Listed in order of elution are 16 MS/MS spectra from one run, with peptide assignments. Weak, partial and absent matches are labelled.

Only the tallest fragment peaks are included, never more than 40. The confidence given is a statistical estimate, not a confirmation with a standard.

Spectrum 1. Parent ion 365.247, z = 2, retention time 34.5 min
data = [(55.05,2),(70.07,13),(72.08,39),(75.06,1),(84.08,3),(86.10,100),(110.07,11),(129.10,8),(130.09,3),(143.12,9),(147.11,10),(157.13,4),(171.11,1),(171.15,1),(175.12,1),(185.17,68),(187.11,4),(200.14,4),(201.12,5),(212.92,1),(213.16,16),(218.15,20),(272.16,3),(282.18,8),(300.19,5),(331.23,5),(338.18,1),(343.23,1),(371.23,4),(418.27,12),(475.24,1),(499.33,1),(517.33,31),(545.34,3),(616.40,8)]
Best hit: LVVSLAK - near certain
Elemental formula: C34H64N8O9 | Neutral mass: 728.479 Da | Order taken from the database: none
Peak assignments: immonium L/I 86.10 | a2 185.17 | immonium V 72.08 | y5 517.33 | y2 218.15 | b2 213.16 | y4 418.27 | y1 147.11 | y1-H2O 129.10 | y6 616.40 | y3 331.23 | y2-NH3 201.12 | y6-NH3²⁺ 300.19 | int VSLA 371.23 | int VS 187.11 | y2-H2O 200.14 | immonium K-NH3 84.08 | y1-NH3 130.09 | int SLA 272.16 | y5-H2O 499.33

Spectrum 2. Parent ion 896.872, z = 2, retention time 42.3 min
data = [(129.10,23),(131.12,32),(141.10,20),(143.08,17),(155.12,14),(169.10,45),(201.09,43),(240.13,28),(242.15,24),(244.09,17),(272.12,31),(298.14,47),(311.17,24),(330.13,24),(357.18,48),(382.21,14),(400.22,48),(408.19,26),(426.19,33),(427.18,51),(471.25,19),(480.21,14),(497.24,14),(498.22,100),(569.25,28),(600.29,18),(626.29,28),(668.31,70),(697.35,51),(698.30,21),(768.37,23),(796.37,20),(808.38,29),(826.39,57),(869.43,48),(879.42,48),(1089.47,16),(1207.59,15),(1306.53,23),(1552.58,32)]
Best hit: IQDMGC[Carbamidomethyl]YEGAPYC[Carbamidomethyl]TK - very likely
Elemental formula: C75H113N19O26S3 | Neutral mass: 1791.729 Da | Order taken from the database: I1-Q2, M4-E8, G9-A10, P11-Y12, C13-K15
Peak assignments: y5 668.31 | b3 357.18 | y3 408.19 | b2 242.15 | y1-H2O 129.10 | y7 796.37

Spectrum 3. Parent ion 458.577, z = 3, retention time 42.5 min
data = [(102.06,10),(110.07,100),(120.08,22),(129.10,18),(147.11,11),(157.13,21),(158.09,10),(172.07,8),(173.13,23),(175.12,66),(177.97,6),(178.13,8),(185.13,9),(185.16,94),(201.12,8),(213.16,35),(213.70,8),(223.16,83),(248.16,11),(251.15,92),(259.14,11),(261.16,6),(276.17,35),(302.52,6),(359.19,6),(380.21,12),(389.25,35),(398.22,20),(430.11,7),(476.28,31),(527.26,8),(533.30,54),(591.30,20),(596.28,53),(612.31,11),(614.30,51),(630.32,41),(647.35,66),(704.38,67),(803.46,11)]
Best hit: HIFESINGSLTR - near certain
Elemental formula: C60H96N18O19 | Neutral mass: 1372.709 Da | Order taken from the database: H1-I2
Peak assignments: immonium H 110.07 | b2 251.15 | a2 223.16 | y1 175.12 | y6 647.35 | y5 533.30 | b5-H2O 596.28 | b5 614.30 | y6-NH3 630.32 | y2 276.17 | y3 389.25 | y4 476.28 | int SI-CO 173.13 | immonium F 120.08 | b11-H2O²⁺ 591.30 | b3 398.22 | b3-H2O 380.21 | y2-NH3 259.14 | immonium E 102.06 | y1-NH3 158.09 | int NG 172.07 | int SI 201.12 | b4 527.26 | int IF 261.16

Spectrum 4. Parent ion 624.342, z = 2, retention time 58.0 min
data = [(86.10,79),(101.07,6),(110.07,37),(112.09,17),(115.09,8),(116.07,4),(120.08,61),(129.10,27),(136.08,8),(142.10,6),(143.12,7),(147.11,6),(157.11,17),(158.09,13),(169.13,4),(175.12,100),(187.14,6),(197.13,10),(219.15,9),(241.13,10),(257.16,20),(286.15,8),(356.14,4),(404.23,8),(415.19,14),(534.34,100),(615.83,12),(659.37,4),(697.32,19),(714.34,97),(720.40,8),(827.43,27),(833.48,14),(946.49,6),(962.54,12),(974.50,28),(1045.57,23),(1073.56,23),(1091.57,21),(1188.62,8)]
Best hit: REELADIFVR - near certain
Elemental formula: C55H90N16O17 | Neutral mass: 1246.669 Da | Order taken from the database: A5-D6
Peak assignments: y1 175.12 | y4 534.34 | b6 714.34 | immonium L/I 86.10 | immonium F 120.08 | b8 974.50 | b7 827.43 | b9 1073.56 | a9 1045.57 | y9 1091.57 | y2-NH3 257.16 | b6-NH3 697.32 | immonium R-NH3 112.09 | y1-H2O 157.11 | b3 415.19 | y7 833.48 | y1-NH3 158.09 | y8 962.54 | p-NH3²⁺ 615.83 | b2 286.15 | y3-NH3 404.23 | y6 720.40

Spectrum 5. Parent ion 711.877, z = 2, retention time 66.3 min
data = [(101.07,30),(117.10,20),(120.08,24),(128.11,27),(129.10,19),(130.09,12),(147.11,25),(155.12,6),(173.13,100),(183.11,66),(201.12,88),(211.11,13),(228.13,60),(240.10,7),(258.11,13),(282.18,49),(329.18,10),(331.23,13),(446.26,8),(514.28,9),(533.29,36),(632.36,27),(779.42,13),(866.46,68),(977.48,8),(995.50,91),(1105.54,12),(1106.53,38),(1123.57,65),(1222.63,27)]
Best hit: VTVQESFVSDALK - near certain
Elemental formula: C63H103N15O22 | Neutral mass: 1421.739 Da | Order taken from the database: V1-T2, A11-L12
Peak assignments: a2 173.13 | y9 995.50 | b2 201.12 | y8 866.46 | b2-H2O 183.11 | y10 1123.57 | int VQ 228.13 | b3-H2O 282.18 | y10-NH3 1106.53 | y5 533.29 | immonium Q 101.07 | y11 1222.63 | y6 632.36 | y1 147.11 | immonium F 120.08 | y1-H2O 129.10 | int QE 258.11 | y3 331.23 | y7 779.42 | y1-NH3 130.09 | y10-H2O 1105.54 | int TVQ 329.18 | y4 446.26 | int QE-H2O 240.10

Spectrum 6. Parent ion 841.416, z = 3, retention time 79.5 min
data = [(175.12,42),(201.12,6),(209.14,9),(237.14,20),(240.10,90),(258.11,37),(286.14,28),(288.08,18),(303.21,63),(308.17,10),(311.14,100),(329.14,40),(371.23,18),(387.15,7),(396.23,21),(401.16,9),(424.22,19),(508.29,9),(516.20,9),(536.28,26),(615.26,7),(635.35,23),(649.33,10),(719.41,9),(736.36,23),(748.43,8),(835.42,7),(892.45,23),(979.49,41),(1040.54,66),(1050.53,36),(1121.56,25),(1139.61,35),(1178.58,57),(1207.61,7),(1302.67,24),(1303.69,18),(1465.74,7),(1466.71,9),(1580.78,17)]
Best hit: LDGIHVLLDC[Carbamidomethyl]AHGAASGVSPETFR - near certain
Elemental formula: C109H172N32O35S | Neutral mass: 2521.226 Da | Order taken from the database: L1-G3, I4-H5, L8-A11, G17-V18, P20-F23
Peak assignments: y12 1178.58 | y1 175.12 | y9 979.49 | y10 1050.53 | b3 286.14 | b5 536.28 | y11 1121.56 | y8 892.45 | y6 736.36 | b6 635.35 | y5 649.33 | int GIH 308.17 | a5 508.29 | b7 748.43 | b11 1207.61 | a2 201.12

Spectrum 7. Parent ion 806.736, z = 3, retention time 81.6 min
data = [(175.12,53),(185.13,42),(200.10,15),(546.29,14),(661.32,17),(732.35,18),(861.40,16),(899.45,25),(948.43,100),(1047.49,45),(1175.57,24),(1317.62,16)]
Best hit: IATSDLGSATIAAAQVSEADELER - very likely
Elemental formula: C100H168N28O41 | Neutral mass: 2417.186 Da | Order taken from the database: I1-A2, T3-A12, E21-E23
Peak assignments: y8 948.43 | y1 175.12 | y9 1047.49 | b2 185.13 | b10-H2O 899.45 | y10 1175.57 | y6 732.35 | y5 661.32 | y7 861.40 | y12 1317.62 | int AQ 200.10 | y4 546.29

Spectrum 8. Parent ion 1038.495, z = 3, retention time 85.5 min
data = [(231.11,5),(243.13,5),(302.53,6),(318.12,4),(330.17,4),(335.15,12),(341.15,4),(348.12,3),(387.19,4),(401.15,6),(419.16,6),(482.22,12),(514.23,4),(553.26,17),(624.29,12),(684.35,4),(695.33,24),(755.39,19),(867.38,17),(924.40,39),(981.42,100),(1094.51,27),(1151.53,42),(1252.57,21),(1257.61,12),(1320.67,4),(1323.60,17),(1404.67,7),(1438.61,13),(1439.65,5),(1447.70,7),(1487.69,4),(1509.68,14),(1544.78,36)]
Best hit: AAGFTVHAPQGGYFTVADATGLGGGDAAAFC[Carbamidomethyl]R - near certain
Elemental formula: C137H201N39O43S | Neutral mass: 3112.463 Da | Order taken from the database: A1-H7, P9-Y13, T15-V16, A17-D18, G25-D26, C31-R32
Peak assignments: y10 981.42 | y12 1151.53 | y9 924.40 | y11 1094.51 | y6 695.33 | y13 1252.57 | b8 755.39 | y4 553.26 | y14 1323.60 | y8 867.38 | y16 1509.68 | y3 482.22 | b13 1257.61 | y5 624.29 | y2 335.15 | b14 1404.67 | b7 684.35 | int TVAD 387.19 | b15-H2O 1487.69 | y2-NH3 318.12

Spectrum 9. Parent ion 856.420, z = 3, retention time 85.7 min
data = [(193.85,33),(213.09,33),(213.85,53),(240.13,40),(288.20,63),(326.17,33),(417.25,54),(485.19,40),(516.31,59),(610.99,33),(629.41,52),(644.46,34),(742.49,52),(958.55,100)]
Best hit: GTPAEEPEEEPAAATESELLVEIR - very likely
Elemental formula: C109H175N27O44 | Neutral mass: 2566.238 Da | Order taken from the database: G1-E16, S17-E18, I23-R24
Peak assignments: y8 958.55 | y2 288.20 | y4 516.31 | y3 417.25 | y5 629.41 | y6 742.49 | int EEPE 485.19 | int PAA 240.13

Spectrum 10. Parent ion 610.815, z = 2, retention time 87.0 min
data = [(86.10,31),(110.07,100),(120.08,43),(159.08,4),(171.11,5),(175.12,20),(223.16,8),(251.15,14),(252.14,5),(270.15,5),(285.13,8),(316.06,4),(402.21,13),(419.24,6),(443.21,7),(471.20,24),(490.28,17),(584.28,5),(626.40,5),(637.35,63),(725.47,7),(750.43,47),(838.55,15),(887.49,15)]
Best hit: DAFHLFAPFR - near certain
Elemental formula: C60H81N15O13 | Neutral mass: 1219.615 Da | Order taken from the database: D1-F3, P8-F9
Peak assignments: immonium H 110.07 | y5 637.35 | y6 750.43 | immonium F 120.08 | immonium L/I 86.10 | b4 471.20 | y1 175.12 | y4 490.28 | y7 887.49 | int HL 251.15 | y3-NH3 402.21 | int HL-CO 223.16 | int FH 285.13 | y3 419.24 | b5 584.28 | a2 159.08

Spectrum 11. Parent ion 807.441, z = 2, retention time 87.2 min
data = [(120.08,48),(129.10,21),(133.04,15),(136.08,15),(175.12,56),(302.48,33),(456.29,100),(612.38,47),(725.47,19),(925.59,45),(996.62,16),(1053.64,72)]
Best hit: ASC[Carbamidomethyl]ELGASLLGVPALR - likely; or ASC[Carbamidomethyl]ELGASILGVPALR - long shot
The I/L forms fit the peaks equally well.
Neutral mass: 1612.867 Da
Peak assignments under the best match: y4 456.29 | y11 1053.64 | y1 175.12 | y6 612.38 | y9 925.59 | y7 725.47 | y10 996.62 | immonium C(cam) 133.04

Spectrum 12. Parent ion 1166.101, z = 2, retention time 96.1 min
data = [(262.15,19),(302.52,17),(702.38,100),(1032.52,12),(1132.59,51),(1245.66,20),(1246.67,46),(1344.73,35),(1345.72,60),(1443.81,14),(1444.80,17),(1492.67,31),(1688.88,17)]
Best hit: LQDSSIDEVVITDTIPLTESR - very likely
Elemental formula: C99H167N25O39 | Neutral mass: 2330.187 Da | Order taken from the database: L1-E8, T12-I15, P16-E19, S20-R21
Peak assignments: y6 702.38 | y10 1132.59 | y12 1344.73 | y11 1245.66 | y2 262.15 | y13 1443.81

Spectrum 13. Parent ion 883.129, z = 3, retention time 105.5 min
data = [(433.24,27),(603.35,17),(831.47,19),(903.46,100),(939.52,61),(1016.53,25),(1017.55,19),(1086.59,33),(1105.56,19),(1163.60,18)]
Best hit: KAVSPDEVLFVIDAM[Oxidation]IGQDAVNTAK - very likely
Elemental formula: C116H191N29O39S | Neutral mass: 2646.365 Da | Order taken from the database: K1-L9, V11-A14, G17-D19, A20-V21, N22-K25
Peak assignments: y9 903.46 | b9 939.52 | b10 1086.59 | y4 433.24 | y10 1016.53 | y11 1163.60 | y6 603.35

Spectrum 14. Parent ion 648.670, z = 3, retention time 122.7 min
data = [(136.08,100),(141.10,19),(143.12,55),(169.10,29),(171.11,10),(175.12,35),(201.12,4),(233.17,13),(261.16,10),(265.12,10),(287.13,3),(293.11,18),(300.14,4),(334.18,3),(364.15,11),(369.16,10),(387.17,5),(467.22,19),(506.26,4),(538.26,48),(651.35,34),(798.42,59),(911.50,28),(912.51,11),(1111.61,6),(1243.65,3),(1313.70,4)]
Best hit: GIYEAPAMSLLFIAYER - near certain
Elemental formula: C91H138N20O25S | Neutral mass: 1942.988 Da | Order taken from the database: G1-I2, E4-P6, A7-M8, S9-L10, Y15-E16
Peak assignments: immonium Y 136.08 | y6 798.42 | a2 143.12 | y4 538.26 | y1 175.12 | y5 651.35 | int AP 169.10 | y7 911.50 | int AP-CO 141.10 | y3 467.22 | int YE 293.11 | int LF-CO 233.17 | int YEA 364.15 | int YE-CO 265.12 | b2 171.11 | int LF 261.16 | y9 1111.61 | int PAMS 387.17 | int SL 201.12 | y11 1313.70 | int PAM 300.14 | y2-NH3 287.13 | b3 334.18

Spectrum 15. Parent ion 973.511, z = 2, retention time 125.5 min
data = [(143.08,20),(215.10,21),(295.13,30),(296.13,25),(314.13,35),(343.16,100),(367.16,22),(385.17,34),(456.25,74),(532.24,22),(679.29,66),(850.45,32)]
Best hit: DVQLVQTGVITLPDTAFE - very likely
Elemental formula: C87H140N20O30 | Neutral mass: 1945.007 Da | Order taken from the database: D1-V2, V5-L12, P13-A16, F17-E18
Peak assignments: b3 343.16 | b4 456.25 | y6 679.29 | int PDT 314.13 | int PDTA 385.17 | y2 295.13 | int PDT-H2O 296.13 | int PDTAF 532.24 | b2 215.10

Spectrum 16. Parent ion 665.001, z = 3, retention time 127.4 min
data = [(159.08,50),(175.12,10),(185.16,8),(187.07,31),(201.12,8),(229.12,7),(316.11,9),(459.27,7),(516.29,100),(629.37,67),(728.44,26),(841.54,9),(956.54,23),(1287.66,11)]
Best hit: DAETGASEYIDLVLGNIGR - toss-up; or DAETGASEYLDLVLGNIGR - toss-up
The I/L forms fit the peaks equally well.
Neutral mass: 1991.981 Da
Peak assignments under the best match: y5 516.29 | y6 629.37 | a2 159.08 | b2 187.07 | y7 728.44 | y9 956.54 | y1 175.12 | b3 316.11 | y8 841.54 | int ID-CO 201.12 | int ID 229.12 | y4 459.27

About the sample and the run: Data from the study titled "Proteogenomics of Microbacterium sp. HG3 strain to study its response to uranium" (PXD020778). Source species: Microbacterium sp. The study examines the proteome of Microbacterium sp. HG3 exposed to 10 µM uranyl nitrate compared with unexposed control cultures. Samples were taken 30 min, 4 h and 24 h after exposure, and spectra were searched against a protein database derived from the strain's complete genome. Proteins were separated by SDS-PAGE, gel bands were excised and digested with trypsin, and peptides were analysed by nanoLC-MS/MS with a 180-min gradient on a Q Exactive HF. Sample details: strain: HG3. The proteins had been digested by trypsin. These spectra were measured on Q Exactive HF.